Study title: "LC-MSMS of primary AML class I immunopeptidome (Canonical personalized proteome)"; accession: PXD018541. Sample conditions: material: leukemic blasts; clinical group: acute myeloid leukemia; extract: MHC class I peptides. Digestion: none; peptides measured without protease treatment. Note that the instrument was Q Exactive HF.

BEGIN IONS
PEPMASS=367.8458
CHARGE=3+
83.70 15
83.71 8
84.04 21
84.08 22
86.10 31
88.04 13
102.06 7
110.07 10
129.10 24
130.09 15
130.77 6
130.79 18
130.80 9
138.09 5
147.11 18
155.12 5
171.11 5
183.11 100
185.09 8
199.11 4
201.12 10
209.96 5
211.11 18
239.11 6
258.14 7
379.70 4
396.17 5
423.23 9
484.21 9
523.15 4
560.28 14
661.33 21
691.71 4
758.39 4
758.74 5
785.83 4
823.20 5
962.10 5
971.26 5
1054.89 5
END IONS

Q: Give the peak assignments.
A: 147.11 [y(1) +K], 423.23 [y(3) +FE], 560.28 [y(4) +H], 661.33 [y(5) +T], 758.39 [y(6) +P], 379.70 [y(6)++], 129.10 [y(1)-H2O], 130.09 [y(1)-NH3], 258.14 [y(2)-H2O], 211.11 [b(2)-H2O], 102.06 [a(1)], 201.12 [a(2)], 84.04 [immonium E-H2O], 84.08 [immonium K-NH3], 88.04 [immonium D], 110.07 [immonium H]

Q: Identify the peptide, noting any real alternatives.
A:
  EVDPTHFEK [0.99]

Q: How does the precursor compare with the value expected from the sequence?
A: Using the theoretical m/z of 367.8452, one obtains an error of +1.6 ppm.

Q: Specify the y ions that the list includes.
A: y1, y3, y4, y5 and y6.